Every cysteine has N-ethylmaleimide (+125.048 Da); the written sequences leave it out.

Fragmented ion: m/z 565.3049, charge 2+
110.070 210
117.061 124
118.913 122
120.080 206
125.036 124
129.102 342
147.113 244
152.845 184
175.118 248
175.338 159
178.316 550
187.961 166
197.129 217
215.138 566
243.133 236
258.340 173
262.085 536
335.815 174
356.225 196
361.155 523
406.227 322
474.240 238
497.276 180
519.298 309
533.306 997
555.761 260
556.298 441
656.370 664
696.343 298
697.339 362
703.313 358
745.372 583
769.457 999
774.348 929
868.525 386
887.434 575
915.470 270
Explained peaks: 147.113 is y1 +K | 406.227 is y4 +TGT | 656.370 is y6 +HI | 769.457 is y7 +L | 868.525 is y8 +V | 262.085 is b2 +M[Oxidation]N | 361.155 is b3 +V | 474.240 is b4 +L | 129.102 is y1-H2O | 533.306 is p-CH4SO++ | 556.298 is p-H2O++ | 110.070 is Imm-H
Top hit: M[Oxidation]NVLHITGTK [99%]
Modifications: oxidation on M1 | Formula: C48H84N14O15S | Explained intensity: 44% | Cleavages seen: 5 of 9 | Neutral mass: 1128.595 Da | Order not shown by the fragments: M1-N2, H5-I6, T7-T9

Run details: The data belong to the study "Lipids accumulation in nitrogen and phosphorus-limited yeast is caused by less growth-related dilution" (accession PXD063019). Species in the dataset: Yarrowia lipolytica and Rhodotorula toruloides. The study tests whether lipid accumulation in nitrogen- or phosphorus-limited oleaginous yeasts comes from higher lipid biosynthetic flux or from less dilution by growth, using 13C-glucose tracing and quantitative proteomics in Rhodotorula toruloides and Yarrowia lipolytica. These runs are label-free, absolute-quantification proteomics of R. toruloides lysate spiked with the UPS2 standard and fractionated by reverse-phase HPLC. Sample details: strain: IFO0880; material: cells; method: label-free data-dependent acquisition, Orbitrap Fusion Lumos. Digestion of the proteins employed trypsin. Fragmentation = HCD.